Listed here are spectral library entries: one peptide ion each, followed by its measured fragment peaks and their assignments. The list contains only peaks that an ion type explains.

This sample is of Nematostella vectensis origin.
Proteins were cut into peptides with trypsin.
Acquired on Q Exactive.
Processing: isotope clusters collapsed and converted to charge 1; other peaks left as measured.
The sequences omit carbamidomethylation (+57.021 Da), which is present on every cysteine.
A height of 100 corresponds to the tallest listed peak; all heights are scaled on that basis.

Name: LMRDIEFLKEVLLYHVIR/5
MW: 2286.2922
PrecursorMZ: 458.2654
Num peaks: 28
175.12 13 y1
185.16 5 internal VL-CO
201.12 10 b3++
213.16 4 internal VL
229.12 8 internal DI
288.20 14 y2
342.20 5 internal EVL
387.27 35 y3
403.18 8 internal MRD
470.30 4 internal LKEV
516.26 29 b4
524.33 81 y4
601.35 10 a5
629.34 10 b5
687.39 63 y5
687.87 5 b11++
758.39 7 b6
800.48 34 y6
877.46 6 a7
905.46 22 b7
913.56 16 y7
1012.63 4 y8
1018.53 4 b8
1079.10 6 y17-NH3++
1123.66 8 y9-H2O
1141.67 12 y9
1269.77 26 y10
2174.21 100 y17
Assignment confidence: 0.99

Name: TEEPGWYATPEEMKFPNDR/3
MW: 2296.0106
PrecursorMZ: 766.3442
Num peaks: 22
159.09 16 imm(W)
175.12 16 y1
203.10 33 a2
227.10 6 internal EP
231.10 37 b2
244.11 7 internal GW
341.16 11 internal PGW
356.15 5 internal EEP
360.14 7 b3
501.24 29 y4
575.26 8 internal PGWYA
648.31 23 y5
776.40 7 y6
907.44 6 y7
1036.49 7 y8
1262.58 100 y10
1363.63 19 y11
1434.67 23 y12
1597.74 23 y13
1783.81 10 y14
1840.83 14 y15
1937.88 58 y16
Assignment confidence: 0.99